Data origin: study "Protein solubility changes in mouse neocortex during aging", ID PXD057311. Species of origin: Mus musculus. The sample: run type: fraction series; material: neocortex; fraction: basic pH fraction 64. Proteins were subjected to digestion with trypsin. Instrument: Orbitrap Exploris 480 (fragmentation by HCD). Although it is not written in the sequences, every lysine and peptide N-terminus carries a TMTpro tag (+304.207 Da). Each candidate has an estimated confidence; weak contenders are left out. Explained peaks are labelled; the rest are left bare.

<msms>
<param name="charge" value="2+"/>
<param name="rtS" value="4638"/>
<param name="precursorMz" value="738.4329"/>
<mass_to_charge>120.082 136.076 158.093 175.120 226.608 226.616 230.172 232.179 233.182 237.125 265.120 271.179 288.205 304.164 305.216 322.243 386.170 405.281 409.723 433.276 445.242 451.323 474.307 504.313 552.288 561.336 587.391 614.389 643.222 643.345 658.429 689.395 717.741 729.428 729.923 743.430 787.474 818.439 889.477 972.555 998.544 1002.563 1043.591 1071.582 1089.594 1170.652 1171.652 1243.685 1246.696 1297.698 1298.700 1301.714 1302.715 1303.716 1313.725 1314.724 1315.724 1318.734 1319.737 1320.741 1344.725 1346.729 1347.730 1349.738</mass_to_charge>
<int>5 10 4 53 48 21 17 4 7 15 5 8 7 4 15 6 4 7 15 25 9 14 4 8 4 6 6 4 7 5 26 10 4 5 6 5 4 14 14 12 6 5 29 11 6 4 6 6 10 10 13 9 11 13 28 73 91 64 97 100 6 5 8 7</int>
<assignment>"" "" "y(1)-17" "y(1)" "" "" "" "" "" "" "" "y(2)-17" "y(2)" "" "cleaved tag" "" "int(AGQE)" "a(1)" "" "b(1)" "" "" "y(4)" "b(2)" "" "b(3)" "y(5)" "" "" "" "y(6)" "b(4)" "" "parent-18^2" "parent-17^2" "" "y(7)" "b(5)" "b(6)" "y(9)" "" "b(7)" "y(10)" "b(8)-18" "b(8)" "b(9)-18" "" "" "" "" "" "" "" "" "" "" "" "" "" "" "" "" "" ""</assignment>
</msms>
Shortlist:
- QAGQEALSVLR (almost certain, 99%)
Mods: only the fixed ones
Explained intensity: 27%
Bonds covered: 10 of 10
Neutral mass: 1474.851 Da
Order taken from the database: none